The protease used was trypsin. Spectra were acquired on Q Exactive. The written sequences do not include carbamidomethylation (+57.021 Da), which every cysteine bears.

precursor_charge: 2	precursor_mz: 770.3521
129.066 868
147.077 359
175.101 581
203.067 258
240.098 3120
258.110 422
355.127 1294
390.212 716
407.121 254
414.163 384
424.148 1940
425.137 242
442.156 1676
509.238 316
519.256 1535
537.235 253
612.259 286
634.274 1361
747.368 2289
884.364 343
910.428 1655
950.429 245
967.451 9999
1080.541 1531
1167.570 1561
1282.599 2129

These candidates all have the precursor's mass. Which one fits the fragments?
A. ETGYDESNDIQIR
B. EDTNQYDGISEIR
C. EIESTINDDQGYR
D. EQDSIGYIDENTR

Candidate D.

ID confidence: confident, 99%
Explained peaks:
- 203.067: int DS
- 240.098: b2-H2O
- 258.110: b2
- 355.127: b3-H2O
- 390.212: y3
- 442.156: b4-H2O
- 519.256: y4
- 612.259: b6-H2O
- 747.368: y6
- 910.428: y7
- 950.429: y8-NH3
- 967.451: y8
- 1080.541: y9
- 1167.570: y10
- 1282.599: y11